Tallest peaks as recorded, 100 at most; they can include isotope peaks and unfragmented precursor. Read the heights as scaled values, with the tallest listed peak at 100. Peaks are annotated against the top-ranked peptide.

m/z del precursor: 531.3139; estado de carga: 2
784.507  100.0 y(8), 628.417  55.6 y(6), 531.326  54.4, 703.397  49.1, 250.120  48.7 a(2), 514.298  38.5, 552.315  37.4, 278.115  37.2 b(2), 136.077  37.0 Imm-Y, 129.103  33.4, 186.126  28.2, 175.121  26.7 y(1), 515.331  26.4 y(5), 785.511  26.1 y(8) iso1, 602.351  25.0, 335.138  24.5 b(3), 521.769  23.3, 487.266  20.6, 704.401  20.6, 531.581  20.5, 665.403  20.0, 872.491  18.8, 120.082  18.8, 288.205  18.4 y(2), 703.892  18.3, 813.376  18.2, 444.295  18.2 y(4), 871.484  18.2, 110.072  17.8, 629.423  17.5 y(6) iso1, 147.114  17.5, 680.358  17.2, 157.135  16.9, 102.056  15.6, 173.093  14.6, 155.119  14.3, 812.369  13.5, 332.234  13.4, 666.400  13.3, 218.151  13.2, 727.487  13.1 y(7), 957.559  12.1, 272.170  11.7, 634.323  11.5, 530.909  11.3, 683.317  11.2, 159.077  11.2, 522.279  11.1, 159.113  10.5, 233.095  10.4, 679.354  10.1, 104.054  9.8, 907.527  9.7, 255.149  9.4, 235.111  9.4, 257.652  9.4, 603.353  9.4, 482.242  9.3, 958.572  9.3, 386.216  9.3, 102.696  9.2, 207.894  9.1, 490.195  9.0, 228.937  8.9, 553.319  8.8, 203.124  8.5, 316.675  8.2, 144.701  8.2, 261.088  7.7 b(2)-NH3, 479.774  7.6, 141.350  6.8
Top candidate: NYGVLAGVLR (confidence 99%)
Modifications: none
Chemical formula: C48H80N14O13
Theoretical neutral mass: 1060.6029 Da
Explained intensity: 33%
Protein match: Glycosyl transferase family 1 (C3Y92_04525, A0A4P6HIB3)
Neutral mass: 1060.613 Da

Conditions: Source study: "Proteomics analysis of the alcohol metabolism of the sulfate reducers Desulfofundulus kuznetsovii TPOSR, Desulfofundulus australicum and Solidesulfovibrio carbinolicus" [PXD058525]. Conditions of this sample: material: cells; genotype: wild type; treatment: electron donor: ethanol; dose: 20 mM; medium: sulfate basal medium with cobalt and vitamin B12; time: mid-exponential phase. Digestion protease: trypsin. Fragmentation: HCD; instrument: Orbitrap Exploris 480.